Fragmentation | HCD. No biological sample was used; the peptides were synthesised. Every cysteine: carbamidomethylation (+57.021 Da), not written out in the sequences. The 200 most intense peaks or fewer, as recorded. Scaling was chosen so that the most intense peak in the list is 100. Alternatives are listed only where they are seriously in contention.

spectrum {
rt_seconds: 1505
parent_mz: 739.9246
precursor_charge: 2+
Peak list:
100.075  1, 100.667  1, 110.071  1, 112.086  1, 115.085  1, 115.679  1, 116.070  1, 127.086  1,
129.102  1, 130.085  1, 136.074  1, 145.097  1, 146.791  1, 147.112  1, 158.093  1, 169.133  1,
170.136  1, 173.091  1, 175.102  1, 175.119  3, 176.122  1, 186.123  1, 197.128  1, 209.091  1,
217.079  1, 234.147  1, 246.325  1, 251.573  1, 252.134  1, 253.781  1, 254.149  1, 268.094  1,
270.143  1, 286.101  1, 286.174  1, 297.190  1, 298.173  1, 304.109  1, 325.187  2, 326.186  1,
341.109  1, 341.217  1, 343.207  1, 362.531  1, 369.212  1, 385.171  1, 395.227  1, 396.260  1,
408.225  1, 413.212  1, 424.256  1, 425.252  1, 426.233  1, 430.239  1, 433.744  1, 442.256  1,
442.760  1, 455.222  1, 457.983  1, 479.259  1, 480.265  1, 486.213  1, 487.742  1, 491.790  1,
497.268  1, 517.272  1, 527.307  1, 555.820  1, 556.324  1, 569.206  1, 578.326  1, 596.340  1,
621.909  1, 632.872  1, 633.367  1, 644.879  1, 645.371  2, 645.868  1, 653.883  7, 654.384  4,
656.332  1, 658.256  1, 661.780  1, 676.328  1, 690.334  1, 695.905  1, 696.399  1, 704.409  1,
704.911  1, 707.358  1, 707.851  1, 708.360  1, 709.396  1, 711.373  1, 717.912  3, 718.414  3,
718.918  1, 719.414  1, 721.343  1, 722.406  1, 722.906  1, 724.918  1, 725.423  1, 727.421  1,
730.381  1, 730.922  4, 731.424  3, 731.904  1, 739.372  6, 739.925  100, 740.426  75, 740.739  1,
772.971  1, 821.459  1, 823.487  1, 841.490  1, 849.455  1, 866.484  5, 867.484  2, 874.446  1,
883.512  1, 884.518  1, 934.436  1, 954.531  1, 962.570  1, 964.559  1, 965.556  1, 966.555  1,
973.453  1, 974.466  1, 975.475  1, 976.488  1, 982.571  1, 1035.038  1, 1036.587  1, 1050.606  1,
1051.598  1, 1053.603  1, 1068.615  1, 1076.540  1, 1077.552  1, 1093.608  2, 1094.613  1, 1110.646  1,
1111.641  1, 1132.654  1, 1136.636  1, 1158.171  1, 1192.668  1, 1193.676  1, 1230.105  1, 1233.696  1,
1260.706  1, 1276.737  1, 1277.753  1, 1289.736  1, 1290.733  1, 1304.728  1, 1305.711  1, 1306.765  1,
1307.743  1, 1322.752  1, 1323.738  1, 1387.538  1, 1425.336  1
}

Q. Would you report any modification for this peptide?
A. The answer is no.

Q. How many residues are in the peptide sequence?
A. It has 15 residues.

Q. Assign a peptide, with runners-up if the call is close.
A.
- ATPVGAVPIRSSPAR | 99%

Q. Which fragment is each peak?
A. precursor²⁺ = 739.925; precursor²⁺+i = 740.426; y13²⁺ = 653.883; y8-NH3 = 866.484; y13²⁺+i = 654.384; precursor-H2O²⁺ = 730.922; y1 = 175.119; precursor-H2O²⁺+i = 731.424; y11-NH3 = 1093.608; y13-NH3²⁺ = 645.371; internal PVGA = 325.187; y8-NH3+i = 867.484; b14 = 1304.728; internal PV-CO = 169.133; internal PVGAV = 424.256; y8²⁺ = 442.256; a14 = 1276.737; y11-NH3+i = 1094.613; y13-NH3²⁺+i = 645.868; internal PV = 197.128; y8 = 883.512; y9-NH3 = 965.556; b3-H2O = 252.134; b6 = 497.268; y14²⁺ = 704.409; y5 = 517.272; a2 = 145.097; y11 = 1110.646; y3-NH3 = 326.186; y10-NH3 = 1036.587; y13-NH3 = 1289.736; b6-H2O = 479.259; y12-NH3 = 1192.668; b2 = 173.091; y11²⁺ = 555.820; b3 = 270.143; b7-H2O = 578.326; internal PVG = 254.149; y3 = 343.207; b12 = 1136.636; y14²⁺+i = 704.911; y11+i = 1111.641; b10 = 962.570; y4 = 430.239; a4 = 341.217; y9-NH3+i = 966.555; b5 = 426.233; b7 = 596.340; y8²⁺+i = 442.760; y13-NH3+i = 1290.733; y9²⁺ = 491.790; y12-NH3+i = 1193.676; y8+i = 884.518; immonium R-NH3 = 112.086; y9 = 982.571; y13-H2O²⁺ = 644.879; y10²⁺ = 527.307; y14-NH3²⁺ = 695.905; y11²⁺+i = 556.324; b5-H2O = 408.225; y1+i = 176.122; y8-NH3²⁺ = 433.744; y13 = 1306.765; y4-NH3 = 413.212; y9-H2O = 964.559; internal TPV = 298.173; internal PV-CO+i = 170.136; y10 = 1053.603; y6-NH3 = 656.332; b4 = 369.212; b13 = 1233.696; b6-H2O+i = 480.265; y1-NH3 = 158.093

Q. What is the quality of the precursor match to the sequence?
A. The calculated m/z comes out at 739.9255, for an error of -1.3 ppm.

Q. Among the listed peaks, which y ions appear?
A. y1, y3, y4, y5, y8, y9, y10, y11, y13 and y14.